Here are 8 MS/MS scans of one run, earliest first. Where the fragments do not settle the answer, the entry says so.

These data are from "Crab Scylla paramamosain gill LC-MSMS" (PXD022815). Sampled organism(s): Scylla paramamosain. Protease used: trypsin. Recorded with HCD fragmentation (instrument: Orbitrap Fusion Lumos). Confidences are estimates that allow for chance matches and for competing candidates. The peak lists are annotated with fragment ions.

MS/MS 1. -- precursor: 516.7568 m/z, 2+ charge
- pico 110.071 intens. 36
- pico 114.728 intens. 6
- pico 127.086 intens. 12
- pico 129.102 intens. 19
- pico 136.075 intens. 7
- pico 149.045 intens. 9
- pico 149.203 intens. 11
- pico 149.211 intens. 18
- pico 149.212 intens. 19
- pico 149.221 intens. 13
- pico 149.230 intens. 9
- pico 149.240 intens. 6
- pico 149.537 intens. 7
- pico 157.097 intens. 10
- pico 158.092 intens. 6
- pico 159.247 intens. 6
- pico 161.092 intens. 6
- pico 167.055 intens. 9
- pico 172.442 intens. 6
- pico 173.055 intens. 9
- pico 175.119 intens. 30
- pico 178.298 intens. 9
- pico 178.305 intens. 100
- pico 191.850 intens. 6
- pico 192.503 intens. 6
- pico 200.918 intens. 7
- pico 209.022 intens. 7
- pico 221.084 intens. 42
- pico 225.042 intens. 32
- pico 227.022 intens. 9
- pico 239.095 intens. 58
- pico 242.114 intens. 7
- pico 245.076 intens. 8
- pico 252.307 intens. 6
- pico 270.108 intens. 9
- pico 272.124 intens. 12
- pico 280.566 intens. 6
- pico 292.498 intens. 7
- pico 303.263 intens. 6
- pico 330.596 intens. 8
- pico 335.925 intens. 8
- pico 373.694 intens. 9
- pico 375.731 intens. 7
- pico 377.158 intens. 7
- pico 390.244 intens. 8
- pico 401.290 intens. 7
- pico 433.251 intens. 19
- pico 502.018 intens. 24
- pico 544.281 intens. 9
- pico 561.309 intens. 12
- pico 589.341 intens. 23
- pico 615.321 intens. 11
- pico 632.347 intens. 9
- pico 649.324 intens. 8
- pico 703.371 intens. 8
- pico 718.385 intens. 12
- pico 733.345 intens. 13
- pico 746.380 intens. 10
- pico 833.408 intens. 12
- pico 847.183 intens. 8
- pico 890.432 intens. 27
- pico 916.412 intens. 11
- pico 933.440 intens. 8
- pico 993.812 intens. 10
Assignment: unassigned

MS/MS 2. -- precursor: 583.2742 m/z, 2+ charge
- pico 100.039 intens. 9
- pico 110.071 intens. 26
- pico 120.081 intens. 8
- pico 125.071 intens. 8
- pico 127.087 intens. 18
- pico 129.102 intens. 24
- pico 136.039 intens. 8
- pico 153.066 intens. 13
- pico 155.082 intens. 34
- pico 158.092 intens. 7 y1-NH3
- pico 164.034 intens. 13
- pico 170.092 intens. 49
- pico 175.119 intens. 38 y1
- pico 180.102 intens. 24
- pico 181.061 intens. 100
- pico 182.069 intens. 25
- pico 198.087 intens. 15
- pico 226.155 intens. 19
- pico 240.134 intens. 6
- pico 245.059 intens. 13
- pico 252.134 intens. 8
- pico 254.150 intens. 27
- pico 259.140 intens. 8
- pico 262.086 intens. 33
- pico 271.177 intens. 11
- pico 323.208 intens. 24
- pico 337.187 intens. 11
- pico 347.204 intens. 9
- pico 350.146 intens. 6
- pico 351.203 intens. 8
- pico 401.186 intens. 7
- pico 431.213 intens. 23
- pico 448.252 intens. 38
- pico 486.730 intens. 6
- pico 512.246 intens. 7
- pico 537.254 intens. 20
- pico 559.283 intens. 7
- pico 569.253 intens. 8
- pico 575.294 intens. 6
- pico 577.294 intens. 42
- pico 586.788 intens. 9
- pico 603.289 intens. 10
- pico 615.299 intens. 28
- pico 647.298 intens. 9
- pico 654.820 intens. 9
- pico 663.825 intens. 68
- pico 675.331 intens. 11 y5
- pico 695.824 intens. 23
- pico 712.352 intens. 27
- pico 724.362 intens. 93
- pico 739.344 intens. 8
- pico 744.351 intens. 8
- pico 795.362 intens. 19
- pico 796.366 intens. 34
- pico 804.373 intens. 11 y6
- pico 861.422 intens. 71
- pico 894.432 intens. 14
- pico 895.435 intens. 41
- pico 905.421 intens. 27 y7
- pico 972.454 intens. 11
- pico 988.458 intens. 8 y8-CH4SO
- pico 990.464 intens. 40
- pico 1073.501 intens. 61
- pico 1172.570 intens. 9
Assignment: LM(ox)TEEELER, probability 75%

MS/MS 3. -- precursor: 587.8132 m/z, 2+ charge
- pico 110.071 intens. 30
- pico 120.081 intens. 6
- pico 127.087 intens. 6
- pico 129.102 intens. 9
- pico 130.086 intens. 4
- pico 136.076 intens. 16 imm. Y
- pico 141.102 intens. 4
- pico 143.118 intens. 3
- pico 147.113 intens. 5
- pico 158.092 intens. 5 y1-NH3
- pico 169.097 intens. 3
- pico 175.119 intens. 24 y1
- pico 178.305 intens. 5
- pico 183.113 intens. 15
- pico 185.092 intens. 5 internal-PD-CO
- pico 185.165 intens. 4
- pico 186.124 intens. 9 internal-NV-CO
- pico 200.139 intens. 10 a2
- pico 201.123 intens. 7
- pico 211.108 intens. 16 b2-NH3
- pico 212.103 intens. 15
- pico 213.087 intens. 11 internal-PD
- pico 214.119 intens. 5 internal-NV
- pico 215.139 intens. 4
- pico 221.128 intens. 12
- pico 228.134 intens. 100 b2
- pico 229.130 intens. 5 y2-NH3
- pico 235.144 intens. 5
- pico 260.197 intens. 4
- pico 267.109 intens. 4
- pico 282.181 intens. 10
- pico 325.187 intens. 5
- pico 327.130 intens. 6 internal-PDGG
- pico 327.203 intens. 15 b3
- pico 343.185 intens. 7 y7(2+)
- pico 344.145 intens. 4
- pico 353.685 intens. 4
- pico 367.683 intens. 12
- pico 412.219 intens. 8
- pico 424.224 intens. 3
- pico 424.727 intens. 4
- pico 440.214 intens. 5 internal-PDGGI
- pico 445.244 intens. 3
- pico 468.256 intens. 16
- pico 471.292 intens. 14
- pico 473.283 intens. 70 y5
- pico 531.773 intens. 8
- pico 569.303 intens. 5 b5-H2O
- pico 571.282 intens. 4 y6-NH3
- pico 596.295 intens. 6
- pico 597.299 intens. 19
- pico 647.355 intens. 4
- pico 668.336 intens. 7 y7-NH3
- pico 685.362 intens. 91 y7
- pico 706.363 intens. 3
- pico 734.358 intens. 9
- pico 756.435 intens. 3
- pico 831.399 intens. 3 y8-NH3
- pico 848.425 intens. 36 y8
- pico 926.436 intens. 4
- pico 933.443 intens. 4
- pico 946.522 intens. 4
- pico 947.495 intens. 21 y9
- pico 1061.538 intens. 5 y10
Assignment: LNVYPDGGIAR, probability 98%
Likely also present: RVPDEHIVDEVPNIK, charge 3, m/z 587.32; its peaks: y1 147.113, y2 260.197, b4 468.256, y4 471.292, b5 597.299, b6 734.358

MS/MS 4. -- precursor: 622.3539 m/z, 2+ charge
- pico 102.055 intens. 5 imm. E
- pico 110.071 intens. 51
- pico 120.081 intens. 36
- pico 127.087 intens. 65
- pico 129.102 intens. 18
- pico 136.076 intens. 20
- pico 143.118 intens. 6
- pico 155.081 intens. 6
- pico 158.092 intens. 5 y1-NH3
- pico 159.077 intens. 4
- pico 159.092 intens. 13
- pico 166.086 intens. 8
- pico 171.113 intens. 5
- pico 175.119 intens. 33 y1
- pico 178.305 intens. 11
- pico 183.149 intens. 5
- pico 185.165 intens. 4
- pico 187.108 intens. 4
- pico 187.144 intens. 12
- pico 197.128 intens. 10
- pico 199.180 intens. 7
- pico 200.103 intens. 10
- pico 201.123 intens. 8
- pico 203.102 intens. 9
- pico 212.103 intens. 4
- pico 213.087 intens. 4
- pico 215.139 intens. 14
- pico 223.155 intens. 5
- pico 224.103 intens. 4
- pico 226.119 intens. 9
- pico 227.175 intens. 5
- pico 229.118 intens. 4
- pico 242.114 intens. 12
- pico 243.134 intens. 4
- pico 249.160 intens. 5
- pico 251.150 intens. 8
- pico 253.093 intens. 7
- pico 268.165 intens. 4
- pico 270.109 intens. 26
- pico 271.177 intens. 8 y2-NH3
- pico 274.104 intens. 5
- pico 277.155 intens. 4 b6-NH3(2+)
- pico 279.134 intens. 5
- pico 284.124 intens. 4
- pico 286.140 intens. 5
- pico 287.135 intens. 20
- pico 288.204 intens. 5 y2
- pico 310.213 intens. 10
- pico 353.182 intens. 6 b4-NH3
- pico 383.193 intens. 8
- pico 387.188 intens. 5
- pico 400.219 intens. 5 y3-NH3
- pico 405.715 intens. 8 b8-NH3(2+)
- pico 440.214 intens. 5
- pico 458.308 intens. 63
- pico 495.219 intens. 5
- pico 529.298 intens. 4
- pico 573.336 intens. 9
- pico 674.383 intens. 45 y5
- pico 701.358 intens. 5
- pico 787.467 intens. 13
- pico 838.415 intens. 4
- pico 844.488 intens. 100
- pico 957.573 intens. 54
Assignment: KGPSLSKEELR, probability 35%

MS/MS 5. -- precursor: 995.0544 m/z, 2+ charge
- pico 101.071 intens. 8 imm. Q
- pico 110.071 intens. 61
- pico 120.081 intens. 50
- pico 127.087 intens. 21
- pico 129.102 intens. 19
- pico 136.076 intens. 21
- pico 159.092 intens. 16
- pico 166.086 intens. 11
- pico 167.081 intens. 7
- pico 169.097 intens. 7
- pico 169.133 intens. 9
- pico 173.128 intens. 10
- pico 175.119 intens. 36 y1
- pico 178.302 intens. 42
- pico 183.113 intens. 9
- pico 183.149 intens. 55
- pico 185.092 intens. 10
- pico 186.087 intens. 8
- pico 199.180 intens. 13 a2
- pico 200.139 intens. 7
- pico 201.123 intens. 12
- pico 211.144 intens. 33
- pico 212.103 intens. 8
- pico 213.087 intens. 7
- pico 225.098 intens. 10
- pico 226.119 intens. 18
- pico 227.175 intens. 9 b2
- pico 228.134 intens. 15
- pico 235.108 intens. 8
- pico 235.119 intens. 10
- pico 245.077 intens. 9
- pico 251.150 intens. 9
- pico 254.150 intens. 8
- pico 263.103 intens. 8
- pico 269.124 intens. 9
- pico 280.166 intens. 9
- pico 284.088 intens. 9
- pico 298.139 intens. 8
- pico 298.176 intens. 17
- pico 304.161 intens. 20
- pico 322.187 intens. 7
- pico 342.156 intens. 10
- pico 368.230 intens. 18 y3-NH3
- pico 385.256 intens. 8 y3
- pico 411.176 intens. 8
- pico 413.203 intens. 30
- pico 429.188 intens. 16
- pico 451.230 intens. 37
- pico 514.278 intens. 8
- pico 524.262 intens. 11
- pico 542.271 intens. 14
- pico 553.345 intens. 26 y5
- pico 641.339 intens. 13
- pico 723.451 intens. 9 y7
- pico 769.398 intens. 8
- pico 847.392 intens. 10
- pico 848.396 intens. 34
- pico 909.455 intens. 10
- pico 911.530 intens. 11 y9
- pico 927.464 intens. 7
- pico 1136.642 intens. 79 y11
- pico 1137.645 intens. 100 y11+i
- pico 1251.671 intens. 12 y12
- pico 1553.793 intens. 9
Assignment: LLPLSDVDPQSTGLPAPLR, probability 90%

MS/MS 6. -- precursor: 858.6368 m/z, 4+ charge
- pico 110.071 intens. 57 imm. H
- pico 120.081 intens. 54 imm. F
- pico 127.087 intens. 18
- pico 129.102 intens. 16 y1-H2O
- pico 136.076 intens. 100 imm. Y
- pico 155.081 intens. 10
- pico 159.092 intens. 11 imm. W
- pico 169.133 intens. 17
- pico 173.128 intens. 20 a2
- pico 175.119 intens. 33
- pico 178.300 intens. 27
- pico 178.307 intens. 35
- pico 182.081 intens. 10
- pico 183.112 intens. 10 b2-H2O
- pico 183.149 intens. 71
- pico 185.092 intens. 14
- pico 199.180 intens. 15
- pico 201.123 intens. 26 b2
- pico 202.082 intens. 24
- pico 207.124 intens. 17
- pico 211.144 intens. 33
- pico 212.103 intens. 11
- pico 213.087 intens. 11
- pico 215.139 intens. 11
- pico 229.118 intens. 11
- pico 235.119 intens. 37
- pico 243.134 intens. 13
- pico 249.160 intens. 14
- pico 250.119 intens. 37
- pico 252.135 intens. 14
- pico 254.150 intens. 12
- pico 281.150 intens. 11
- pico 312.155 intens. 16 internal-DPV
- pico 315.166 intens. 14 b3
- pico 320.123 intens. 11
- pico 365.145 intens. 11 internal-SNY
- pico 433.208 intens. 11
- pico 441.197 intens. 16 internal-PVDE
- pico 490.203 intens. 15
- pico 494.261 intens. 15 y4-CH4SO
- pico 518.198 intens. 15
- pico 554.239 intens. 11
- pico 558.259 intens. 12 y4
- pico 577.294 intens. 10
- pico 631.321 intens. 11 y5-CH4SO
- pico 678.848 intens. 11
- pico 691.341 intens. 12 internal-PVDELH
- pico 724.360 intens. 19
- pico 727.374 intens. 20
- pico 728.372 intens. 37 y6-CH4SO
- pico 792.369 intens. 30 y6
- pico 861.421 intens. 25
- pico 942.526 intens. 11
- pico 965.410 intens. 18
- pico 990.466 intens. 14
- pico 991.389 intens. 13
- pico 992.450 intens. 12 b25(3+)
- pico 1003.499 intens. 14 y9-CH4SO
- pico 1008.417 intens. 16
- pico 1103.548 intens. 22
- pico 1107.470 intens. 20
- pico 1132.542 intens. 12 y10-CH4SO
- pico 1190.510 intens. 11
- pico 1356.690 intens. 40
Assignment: LSNYLDPVDELHWDDM(ox)IYEGFAPHTM(ox)YK, probability 50%

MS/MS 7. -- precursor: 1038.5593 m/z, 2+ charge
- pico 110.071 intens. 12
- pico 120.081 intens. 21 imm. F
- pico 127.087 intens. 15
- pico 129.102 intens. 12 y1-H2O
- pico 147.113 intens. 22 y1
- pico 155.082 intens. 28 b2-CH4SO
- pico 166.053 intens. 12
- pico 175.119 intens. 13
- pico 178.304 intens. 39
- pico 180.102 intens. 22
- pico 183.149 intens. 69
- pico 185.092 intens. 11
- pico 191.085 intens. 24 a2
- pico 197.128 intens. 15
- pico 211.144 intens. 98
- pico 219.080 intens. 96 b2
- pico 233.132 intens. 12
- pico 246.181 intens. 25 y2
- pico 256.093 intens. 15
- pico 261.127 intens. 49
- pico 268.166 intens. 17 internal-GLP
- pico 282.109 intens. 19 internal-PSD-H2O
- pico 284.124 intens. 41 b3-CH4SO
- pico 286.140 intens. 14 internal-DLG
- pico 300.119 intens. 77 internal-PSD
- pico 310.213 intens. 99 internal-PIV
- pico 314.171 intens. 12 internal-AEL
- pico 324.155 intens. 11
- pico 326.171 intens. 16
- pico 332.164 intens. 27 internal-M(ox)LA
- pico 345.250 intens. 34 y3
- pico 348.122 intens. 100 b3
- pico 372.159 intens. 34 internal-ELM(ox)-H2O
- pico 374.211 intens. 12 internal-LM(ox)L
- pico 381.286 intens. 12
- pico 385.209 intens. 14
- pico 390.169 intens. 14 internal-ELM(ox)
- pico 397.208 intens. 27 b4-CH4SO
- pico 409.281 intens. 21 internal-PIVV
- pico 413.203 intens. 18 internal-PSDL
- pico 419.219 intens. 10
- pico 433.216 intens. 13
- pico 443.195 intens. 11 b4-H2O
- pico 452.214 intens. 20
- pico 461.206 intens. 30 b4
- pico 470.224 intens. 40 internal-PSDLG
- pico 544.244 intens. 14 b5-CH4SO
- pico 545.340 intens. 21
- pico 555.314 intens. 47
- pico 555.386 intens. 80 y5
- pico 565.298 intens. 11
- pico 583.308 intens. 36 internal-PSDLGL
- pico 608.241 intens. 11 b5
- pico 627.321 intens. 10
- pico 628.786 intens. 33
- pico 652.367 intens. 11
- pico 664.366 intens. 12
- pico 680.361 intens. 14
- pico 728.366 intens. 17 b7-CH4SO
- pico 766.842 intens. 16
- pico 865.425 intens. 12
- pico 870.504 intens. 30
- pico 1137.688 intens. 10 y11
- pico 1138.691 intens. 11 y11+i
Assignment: M(ox)AELM(ox)LAFPSDLGLPIVVK, probability 99%

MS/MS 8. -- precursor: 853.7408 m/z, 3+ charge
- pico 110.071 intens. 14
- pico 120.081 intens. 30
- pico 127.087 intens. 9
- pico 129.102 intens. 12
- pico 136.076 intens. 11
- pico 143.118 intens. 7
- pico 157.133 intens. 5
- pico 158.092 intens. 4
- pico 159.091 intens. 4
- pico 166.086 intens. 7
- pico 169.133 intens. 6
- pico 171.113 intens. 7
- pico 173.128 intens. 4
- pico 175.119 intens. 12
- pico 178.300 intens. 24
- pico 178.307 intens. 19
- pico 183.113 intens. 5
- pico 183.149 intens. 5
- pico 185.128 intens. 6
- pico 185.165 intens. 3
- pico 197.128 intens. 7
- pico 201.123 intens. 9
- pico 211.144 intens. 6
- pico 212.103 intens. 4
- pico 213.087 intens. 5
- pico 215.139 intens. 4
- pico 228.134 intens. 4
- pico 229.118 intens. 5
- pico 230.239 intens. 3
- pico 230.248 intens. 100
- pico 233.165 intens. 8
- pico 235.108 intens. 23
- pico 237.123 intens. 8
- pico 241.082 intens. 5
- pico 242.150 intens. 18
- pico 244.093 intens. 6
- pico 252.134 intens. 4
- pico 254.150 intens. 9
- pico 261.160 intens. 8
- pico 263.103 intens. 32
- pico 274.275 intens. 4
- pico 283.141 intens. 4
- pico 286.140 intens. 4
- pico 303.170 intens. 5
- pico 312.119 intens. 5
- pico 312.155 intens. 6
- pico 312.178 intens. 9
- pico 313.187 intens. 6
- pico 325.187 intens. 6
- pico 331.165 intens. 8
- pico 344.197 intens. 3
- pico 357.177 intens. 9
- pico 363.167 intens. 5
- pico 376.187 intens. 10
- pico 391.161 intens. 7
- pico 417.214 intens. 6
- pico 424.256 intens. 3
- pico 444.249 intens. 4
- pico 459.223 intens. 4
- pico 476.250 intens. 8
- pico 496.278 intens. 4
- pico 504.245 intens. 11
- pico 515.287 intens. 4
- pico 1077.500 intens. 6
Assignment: none found